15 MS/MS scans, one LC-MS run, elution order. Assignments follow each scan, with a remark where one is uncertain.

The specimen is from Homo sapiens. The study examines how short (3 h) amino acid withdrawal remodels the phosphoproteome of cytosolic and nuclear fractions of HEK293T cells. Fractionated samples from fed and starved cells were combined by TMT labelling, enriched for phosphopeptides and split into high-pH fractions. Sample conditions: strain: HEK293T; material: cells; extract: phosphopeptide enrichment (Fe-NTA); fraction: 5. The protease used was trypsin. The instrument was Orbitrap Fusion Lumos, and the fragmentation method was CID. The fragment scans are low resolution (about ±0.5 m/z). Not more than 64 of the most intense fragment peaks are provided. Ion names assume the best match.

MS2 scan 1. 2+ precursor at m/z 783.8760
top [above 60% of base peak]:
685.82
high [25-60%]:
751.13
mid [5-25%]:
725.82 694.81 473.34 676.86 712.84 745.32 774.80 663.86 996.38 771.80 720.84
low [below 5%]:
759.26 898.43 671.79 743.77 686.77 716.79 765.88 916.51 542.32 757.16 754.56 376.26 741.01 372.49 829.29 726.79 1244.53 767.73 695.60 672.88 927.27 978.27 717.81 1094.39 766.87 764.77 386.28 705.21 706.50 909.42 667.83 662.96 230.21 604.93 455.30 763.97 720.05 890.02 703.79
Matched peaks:
y(1)	376.26
y(2)	473.34
y(6)-H3PO4	916.51
b(2)-H3PO4	455.30
prec-H2O^2	774.80
Hits: {"(+229.16)-S(+79.97)RSWTS(+79.97)PK(+229.16)": "favoured, 65%", "(+229.16)-S(+79.97)RSWT(+79.97)SPK(+229.16)": "outside chance, 15%", "other": "outside chance, 20%"}
Localization is not certain.
Neutral mass: 1565.737 Da

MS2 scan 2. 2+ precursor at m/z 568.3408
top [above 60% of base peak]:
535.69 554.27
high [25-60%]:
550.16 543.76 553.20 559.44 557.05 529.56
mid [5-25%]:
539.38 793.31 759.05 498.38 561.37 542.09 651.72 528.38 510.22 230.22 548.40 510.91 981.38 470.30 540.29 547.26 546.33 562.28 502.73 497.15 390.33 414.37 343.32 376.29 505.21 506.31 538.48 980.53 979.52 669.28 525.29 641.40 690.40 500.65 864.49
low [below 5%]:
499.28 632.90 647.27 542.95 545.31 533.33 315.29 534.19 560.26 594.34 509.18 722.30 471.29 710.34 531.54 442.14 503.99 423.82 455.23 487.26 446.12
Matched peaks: -
Hits: unassigned
Neutral mass: 1134.667 Da

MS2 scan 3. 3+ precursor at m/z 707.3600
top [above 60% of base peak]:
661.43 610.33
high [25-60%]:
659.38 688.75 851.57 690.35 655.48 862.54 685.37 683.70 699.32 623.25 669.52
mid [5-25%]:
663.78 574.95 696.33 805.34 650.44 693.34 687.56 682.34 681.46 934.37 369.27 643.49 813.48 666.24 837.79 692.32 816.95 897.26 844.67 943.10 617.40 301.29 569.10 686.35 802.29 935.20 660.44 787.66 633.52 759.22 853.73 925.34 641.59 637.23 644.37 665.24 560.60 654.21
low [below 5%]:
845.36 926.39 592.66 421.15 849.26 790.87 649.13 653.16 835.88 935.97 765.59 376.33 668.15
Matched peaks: -
Hits: not identified
Neutral mass: 2119.058 Da

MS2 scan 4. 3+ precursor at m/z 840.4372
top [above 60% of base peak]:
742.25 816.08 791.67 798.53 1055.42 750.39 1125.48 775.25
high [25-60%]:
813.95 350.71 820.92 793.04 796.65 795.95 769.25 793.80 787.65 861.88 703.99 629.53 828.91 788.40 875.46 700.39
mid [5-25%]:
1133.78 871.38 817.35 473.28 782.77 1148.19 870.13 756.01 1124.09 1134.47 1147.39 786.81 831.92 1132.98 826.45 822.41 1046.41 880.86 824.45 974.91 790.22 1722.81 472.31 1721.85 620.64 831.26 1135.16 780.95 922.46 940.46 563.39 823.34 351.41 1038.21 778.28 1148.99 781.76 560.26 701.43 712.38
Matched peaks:
y(2)	473.28
y(4)	700.39
y(4)^2	350.71
y(6)^2	472.31
y(11)^2	750.39
y(16)^2	1055.42
y(16)^3	703.99
b(7)	1133.78
y(9)-H2O^2	620.64
b(13)-H3PO4	1721.85
b(13)-H3PO4^2	861.88
y(3) or y(9)^2	629.53
y(4)+i	701.43
b(13)-H3PO4+i	1722.81
Hits: {"(+229.16)-T(+79.97)PLRQDLEANEQDARPK(+229.16)": "probable, 90%"}
Monoisotopic mass: 2518.2947 Da | Neutral mass: 2518.290 Da | Order not fixed by the main ion series: P2-D6, E8-E11, Q12-D13, A14-R15, P16-K17

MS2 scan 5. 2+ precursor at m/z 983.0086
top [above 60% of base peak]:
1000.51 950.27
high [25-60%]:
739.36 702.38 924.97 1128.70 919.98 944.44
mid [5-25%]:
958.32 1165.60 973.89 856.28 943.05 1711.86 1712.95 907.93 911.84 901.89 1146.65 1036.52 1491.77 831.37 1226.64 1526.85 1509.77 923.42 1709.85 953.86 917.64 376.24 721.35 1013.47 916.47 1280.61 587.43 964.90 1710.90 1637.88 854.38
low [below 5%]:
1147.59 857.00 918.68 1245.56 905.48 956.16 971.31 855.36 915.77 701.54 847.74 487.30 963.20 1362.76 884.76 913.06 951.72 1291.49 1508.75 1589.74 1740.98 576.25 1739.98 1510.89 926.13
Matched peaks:
y(1)	376.24
y(3)	576.25
y(4)	739.36
y(5)	854.38
b(1)	587.43
b(2)	702.38
b(3)	831.37
b(4)	944.44
b(6)	1226.64
b(9)	1589.74
y(2)-H2O	487.30
y(4)-H2O	721.35
y(6)-H3PO4	923.42
y(7)-H3PO4	1036.52
y(8)-H3PO4	1165.60
y(8)-H2O	1245.56
y(9)-H3PO4	1280.61
b(5)-H3PO4	1013.47
b(6)-H3PO4	1128.70
b(7)-H3PO4	1291.49
b(8)-H3PO4	1362.76
b(9)-H3PO4	1491.77
a(4)	916.47
prec-H2O^2	973.89
Hits: {"(+229.16)-K(+229.16)DELS(+79.97)DYAEK(+229.16)": "secure, 99%"}
Monoisotopic mass: 1964.0112 Da | Neutral mass: 1964.003 Da | Order not fixed by the main ion series: A8-E9

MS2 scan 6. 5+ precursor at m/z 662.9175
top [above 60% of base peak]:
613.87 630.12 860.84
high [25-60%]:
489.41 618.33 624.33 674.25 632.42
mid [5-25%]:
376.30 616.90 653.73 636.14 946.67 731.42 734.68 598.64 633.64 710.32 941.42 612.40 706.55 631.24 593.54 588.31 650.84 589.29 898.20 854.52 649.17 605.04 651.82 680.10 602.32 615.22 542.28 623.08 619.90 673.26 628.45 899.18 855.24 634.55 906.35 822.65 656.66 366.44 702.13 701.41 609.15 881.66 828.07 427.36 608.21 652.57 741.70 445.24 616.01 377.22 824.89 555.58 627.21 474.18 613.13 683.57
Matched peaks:
y(1)	376.30
y(2)	489.41
y(3)	618.33
y(4)	731.42
y(12)^3	649.17
b(9)^2	602.32
b(12)^2	824.89
b(18)^3	860.84
b(14)^2 or b(21)-H3PO4^3	946.67
y(1)+i	377.22
Hits: {"(+229.16)-QNGSNDSDRYS(+79.97)DNEEDSK(+229.16)IELK(+229.16)": "outside chance, 35%", "(+229.16)-QNGSNDSDRYSDNEEDS(+79.97)K(+229.16)IELK(+229.16)": "outside chance, 15%", "(+229.16)-QNGSNDS(+79.97)DRYSDNEEDSK(+229.16)IELK(+229.16)": "outside chance, 15%", "(+229.16)-QNGSNDSDRY(+79.97)SDNEEDSK(+229.16)IELK(+229.16)": "outside chance, 15%", "other": "outside chance, 20%"}
Localization is not certain.
Neutral mass: 3309.551 Da

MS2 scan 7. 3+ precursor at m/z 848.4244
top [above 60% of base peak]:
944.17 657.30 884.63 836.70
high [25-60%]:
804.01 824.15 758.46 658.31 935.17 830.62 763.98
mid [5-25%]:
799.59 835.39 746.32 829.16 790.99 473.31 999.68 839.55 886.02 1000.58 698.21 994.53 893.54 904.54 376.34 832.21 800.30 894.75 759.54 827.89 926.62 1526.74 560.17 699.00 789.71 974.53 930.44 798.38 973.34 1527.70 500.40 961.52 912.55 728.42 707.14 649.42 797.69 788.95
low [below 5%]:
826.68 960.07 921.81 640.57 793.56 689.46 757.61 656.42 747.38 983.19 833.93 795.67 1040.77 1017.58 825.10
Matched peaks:
y(1)	376.34
y(2)	473.31
y(4)	657.30
y(5)	758.46
y(7)	930.44
y(8)	1017.58
b(5)	746.32
b(7)	904.54
b(13)	1526.74
b(13)^2	763.98
b(16)^2	893.54
b(17)^2	944.17
y(7)-H2O	912.55
y(8)-H2O	999.68
b(6)-NH3	800.30
b(8)-H3PO4	973.34
b(12)-H2O^2	698.21
b(14)-H2O^2	798.38
b(16)-H2O^2	884.63
b(17)-H2O^2	935.17
y(4)+i	658.31
b(5)+i	747.38
y(5)+i	759.54
b(13)+i	1527.70
Hits: {"(+229.16)-TDNSVASS(+79.97)PSSAISTATPSPK(+229.16)": "favoured, 65%", "(+229.16)-TDNSVASSPSS(+79.97)AISTATPSPK(+229.16)": "outside chance, 15%", "(+229.16)-TDNSVASSPS(+79.97)SAISTATPSPK(+229.16)": "outside chance, 10%", "(+229.16)-TDNSVAS(+79.97)SPSSAISTATPSPK(+229.16)": "outside chance, 5%"}
Localization is not certain.
Neutral mass: 2542.251 Da

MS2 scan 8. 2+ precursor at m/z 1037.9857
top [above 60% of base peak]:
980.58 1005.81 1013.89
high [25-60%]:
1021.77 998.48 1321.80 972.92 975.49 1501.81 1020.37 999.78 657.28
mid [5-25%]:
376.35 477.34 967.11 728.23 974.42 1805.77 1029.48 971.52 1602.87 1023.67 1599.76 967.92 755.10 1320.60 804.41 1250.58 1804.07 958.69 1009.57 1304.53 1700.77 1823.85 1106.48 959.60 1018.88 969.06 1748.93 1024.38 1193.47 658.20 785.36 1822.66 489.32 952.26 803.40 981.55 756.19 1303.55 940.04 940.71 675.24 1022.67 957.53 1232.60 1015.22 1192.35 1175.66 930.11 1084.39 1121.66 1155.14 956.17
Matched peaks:
y(1)	376.35
y(2)	489.32
y(4)	803.40
y(6)	974.42
y(8)	1192.35
y(9)	1320.60
b(4)	755.10
y(8)-NH3	1175.66
y(9)-NH3	1303.55
b(4)-H3PO4	657.28
b(6)-H2O	952.26
b(7)-NH3	1084.39
b(5)-H3PO4 or y(4)-H2O	785.36
b(4)-H3PO4+i	658.20
b(4)+i	756.19
Hits: {"(+229.16)-S(+79.97)NEDQSMGNWQIK(+229.16)": "probable, 90%"}
Monoisotopic mass: 2073.9597 Da | Neutral mass: 2073.957 Da | Order not fixed by the main ion series: S1-D4, S6-M7, G8-N9, W10-Q11

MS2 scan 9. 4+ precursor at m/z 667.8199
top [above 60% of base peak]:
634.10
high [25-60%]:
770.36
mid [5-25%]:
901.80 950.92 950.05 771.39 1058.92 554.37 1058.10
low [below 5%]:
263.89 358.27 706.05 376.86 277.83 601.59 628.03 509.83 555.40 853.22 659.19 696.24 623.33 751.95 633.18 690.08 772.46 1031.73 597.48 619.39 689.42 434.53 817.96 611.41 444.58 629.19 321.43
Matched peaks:
y(8)^2	509.83
y(15)^2	853.22
y(16)^2	901.80
y(17)^2	950.05
y(17)^3	634.10
y(19)^2	1058.10
b(1)	358.27
b(3)	554.37
b(5)	770.36
y(20)-H3PO4^2	1058.92
b(5)+i	771.39
Hits: {"(+229.16)-QPVSEPPADQVASDMPHS(+79.97)PTLR": "probable, 85%", "(+229.16)-QPVSEPPADQVASDMPHSPT(+79.97)LR": "outside chance, 10%"}
Localization is not certain.
Monoisotopic mass: 2667.2567 Da | Neutral mass: 2667.250 Da | Order not fixed by the main ion series: P2-V3, S4-E5, A8-D14, M15-R22

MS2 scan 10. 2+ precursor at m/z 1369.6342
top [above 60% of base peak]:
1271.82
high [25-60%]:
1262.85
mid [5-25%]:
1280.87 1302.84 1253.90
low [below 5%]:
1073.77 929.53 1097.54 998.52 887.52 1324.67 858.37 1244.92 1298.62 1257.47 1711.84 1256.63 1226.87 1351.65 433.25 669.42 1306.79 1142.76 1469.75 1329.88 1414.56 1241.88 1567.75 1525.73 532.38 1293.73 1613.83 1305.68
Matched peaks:
y(2)	433.25
y(3)	532.38
y(4)	669.42
y(6)	887.52
y(8)	1073.77
b(6)	858.37
b(7)	929.53
b(10)	1324.67
y(12)-H2O	1525.73
y(14)-H3PO4	1711.84
b(8)-H3PO4	998.52
b(9)-H3PO4	1097.54
b(13)-H3PO4	1567.75
Hits: {"(+229.16)-HTFSGVAS(+79.97)VESSS(+79.97)GEAFHVGK(+229.16)": "uncertain, 45%", "(+229.16)-HTFSGVAS(+79.97)VESS(+79.97)SGEAFHVGK(+229.16)": "outside chance, 20%", "(+229.16)-HTFSGVAS(+79.97)VES(+79.97)SSGEAFHVGK(+229.16)": "outside chance, 15%", "other": "outside chance, 20%"}
Localization is not certain.
Neutral mass: 2737.254 Da

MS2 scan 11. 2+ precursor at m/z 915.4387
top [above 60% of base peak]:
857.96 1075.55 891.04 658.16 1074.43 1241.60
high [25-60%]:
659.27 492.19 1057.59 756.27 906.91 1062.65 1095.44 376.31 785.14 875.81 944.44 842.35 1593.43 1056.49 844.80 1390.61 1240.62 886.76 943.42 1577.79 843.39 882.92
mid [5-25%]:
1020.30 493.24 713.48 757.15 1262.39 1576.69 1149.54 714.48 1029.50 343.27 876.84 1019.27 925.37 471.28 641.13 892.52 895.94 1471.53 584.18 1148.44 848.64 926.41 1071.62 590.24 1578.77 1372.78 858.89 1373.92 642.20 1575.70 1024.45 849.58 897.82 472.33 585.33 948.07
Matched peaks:
y(4)	492.19
y(6)	756.27
b(1)	343.27
b(2)	471.28
b(3)	584.18
b(4)	713.48
b(5)	842.35
b(6)	943.42
b(7)	1074.43
y(5)-H2O	641.13
y(6)-H3PO4	658.16
y(9)-H3PO4	1019.27
y(10)-H3PO4	1148.44
b(6)-H2O	925.37
b(7)-H2O	1056.49
b(9)-H3PO4	1240.62
prec-H2O^2	906.91
y(4)+i	493.24
y(6)+i	757.15
Hits: {"(+229.16)-LQLEETMPS(+79.97)PYGR": "secure, 99%"}
Monoisotopic mass: 1828.8633 Da | Neutral mass: 1828.863 Da | Order not fixed by the main ion series: P8-S9, P10-R13

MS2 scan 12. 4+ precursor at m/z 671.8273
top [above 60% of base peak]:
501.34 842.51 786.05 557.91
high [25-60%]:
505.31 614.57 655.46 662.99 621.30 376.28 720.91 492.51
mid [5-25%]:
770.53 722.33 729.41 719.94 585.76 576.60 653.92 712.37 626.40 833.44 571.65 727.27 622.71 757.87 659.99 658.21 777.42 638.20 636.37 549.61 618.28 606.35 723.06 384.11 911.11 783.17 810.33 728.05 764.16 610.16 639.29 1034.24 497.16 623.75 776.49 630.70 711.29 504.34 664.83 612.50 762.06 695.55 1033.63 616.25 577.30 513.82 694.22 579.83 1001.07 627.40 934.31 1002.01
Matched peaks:
y(1)	376.28
y(2)	505.31
y(3)	618.28
y(7)^2	501.34
y(8)^2	557.91
y(9)^2	614.57
y(11)^2	722.33
y(12)^2	757.87
b(4)	712.37
b(5)	783.17
b(10)^2	621.30
b(11)^2	664.83
b(12)^2	729.41
b(13)^2	786.05
b(14)^2	842.51
b(4)-H2O	694.22
b(14)-H2O^2	833.44
Hits: {"(+229.16)-S(+79.97)PSMAQDSGASELLPNGDLEK(+229.16)": "favoured, 70%", "(+229.16)-SPS(+79.97)MAQDSGASELLPNGDLEK(+229.16)": "outside chance, 25%"}
Localization is not certain.
Neutral mass: 2683.280 Da

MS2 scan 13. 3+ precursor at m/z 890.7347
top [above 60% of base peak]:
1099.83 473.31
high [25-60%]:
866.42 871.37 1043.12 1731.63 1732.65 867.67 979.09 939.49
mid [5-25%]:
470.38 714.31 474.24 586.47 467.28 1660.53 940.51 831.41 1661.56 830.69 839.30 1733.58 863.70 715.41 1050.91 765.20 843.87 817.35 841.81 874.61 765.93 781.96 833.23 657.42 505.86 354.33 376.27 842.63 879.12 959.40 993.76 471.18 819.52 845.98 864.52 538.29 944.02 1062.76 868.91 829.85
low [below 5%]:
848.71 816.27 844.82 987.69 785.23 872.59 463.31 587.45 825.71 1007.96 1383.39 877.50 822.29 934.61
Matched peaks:
y(1)	376.27
y(2)	473.31
y(3)	586.47
y(4)	657.42
y(5)	714.31
y(8)	939.49
y(8)^2	470.38
y(9)^2	505.86
b(10)^2	765.20
b(11)	1660.53
b(11)^2	830.69
b(12)	1731.63
b(12)^2	866.42
b(15)^2	979.09
b(17)^2	1043.12
b(18)^2	1099.83
b(11)-H3PO4^2	781.96
b(12)-H3PO4^2	817.35
b(18)-H3PO4^2	1050.91
y(2)+i	474.24
y(3)+i	587.45
y(5)+i	715.41
y(8)+i	940.51
b(11)+i	1661.56
b(12)+i	1732.65
Hits: {"(+229.16)-DNDS(+79.97)ESDYM(+15.99)FMAPGAGAIPK(+229.16)": "outside chance, 35%", "(+229.16)-DNDSES(+79.97)DYM(+15.99)FMAPGAGAIPK(+229.16)": "outside chance, 30%", "(+229.16)-DNDSESDY(+79.97)M(+15.99)FMAPGAGAIPK(+229.16)": "outside chance, 20%", "other": "outside chance, 15%"}
Localization is not certain.
Neutral mass: 2669.182 Da

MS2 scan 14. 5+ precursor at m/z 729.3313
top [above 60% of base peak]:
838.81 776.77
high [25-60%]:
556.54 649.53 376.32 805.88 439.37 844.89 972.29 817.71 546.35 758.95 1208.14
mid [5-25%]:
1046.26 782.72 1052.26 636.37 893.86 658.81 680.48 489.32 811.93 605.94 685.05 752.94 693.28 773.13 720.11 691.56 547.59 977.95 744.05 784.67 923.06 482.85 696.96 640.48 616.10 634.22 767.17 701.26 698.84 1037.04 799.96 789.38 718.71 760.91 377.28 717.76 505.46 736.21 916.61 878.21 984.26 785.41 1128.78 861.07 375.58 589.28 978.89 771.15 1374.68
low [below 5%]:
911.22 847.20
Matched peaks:
y(1)	376.32
y(2)	489.32
y(3)	546.35
y(4)	693.28
y(6)^2	439.37
y(7)^2	482.85
y(8)^2	556.54
y(9)^2	605.94
y(10)^2	649.53
y(11)^2	685.05
b(7)^2	636.37
b(13)^2	1037.04
b(17)-H2O^2	1208.14
b(20)-H2O^2	1374.68
y(16)^2 or b(12)^2	972.29
y(1)+i	377.28
Hits: {"(+229.16)-SEDDS(+79.97)AK(+229.16)FDS(+79.97)NEEDSASVFSPSFGLK(+229.16)": "outside chance, 35%", "(+229.16)-S(+79.97)EDDSAK(+229.16)FDS(+79.97)NEEDSASVFSPSFGLK(+229.16)": "outside chance, 15%", "(+229.16)-SEDDS(+79.97)AK(+229.16)FDSNEEDS(+79.97)ASVFSPSFGLK(+229.16)": "outside chance, 10%", "(+229.16)-SEDDS(+79.97)AK(+229.16)FDSNEEDSAS(+79.97)VFSPSFGLK(+229.16)": "outside chance, 5%", "other": "outside chance, 35%"}
Localization is not certain.
Neutral mass: 3641.620 Da

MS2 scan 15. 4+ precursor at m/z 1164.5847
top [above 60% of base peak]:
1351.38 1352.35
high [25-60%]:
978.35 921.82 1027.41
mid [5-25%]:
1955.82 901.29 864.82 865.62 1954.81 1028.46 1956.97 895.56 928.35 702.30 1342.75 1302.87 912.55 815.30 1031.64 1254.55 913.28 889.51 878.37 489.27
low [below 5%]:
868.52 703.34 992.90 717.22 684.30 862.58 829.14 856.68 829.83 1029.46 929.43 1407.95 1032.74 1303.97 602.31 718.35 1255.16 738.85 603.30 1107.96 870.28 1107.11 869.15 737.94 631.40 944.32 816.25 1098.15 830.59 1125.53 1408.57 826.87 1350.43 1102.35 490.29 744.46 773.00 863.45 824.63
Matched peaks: -
Hits: not identified
Neutral mass: 4654.310 Da